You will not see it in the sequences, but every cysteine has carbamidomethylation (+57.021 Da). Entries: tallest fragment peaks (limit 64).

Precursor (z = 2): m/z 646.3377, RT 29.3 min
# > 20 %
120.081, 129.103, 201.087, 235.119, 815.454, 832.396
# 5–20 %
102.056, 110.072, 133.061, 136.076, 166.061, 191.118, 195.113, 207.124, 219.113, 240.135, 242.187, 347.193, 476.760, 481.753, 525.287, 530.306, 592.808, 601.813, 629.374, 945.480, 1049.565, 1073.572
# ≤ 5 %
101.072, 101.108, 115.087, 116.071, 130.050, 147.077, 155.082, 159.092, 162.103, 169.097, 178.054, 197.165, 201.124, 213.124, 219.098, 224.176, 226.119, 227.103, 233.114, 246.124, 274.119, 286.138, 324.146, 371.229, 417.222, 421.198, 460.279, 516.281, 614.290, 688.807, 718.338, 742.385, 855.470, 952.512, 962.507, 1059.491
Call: AFLNRDDIKEA [high]
Formula: C56H90N16O19
Calculated monoisotopic mass: 1290.6568 Da
Backbone bonds with an ion: 5 of 10
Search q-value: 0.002
Cleavage: one end was not made by the enzyme
Order taken from the database: A1-F2, L3-D7
Fragment ions: 832.396 -> b7+, 120.081 -> imm(F), 201.087 -> y2-H2O+, 191.118 -> a2+, 945.480 -> b8+, 601.813 -> b10++, 219.113 -> b2+, 1073.572 -> b9+, 347.193 -> y3+, 102.056 -> imm(E), 592.808 -> b10-H2O++, 101.108 -> imm(K), 219.098 -> y2+, 371.229 -> internal IKE, 460.279 -> y4+

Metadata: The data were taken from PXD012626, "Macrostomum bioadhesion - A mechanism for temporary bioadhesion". Sample: Macrostomum lignano. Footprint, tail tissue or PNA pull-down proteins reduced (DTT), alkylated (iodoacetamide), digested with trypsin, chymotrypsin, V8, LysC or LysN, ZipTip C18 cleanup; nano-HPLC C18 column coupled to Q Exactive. Experimental condition: strain: DV1; material: tail tissue; extract: deglycosylated. The proteins underwent Lys-N digestion. These are HCD spectra acquired on Q Exactive.